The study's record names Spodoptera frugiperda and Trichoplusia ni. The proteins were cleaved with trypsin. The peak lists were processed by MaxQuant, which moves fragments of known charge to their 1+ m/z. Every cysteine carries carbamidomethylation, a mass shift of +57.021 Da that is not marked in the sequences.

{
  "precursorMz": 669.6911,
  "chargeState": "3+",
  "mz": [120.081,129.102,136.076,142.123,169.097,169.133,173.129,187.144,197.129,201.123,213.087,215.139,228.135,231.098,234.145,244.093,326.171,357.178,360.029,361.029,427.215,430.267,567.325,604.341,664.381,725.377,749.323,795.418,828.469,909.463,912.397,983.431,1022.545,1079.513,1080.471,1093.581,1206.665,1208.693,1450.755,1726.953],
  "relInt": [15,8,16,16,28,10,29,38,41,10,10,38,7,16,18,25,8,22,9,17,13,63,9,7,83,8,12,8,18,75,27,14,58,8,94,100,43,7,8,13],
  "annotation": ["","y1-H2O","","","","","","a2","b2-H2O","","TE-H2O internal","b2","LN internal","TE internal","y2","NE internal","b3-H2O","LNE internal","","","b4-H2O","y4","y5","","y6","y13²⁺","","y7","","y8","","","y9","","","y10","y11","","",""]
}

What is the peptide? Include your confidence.
LTETLNELALNMPHPVSK (prob. 99%)

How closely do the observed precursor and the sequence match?
Error in ppm: +0.4 (calculated m/z 669.6908).

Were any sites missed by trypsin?
The peptide contains none.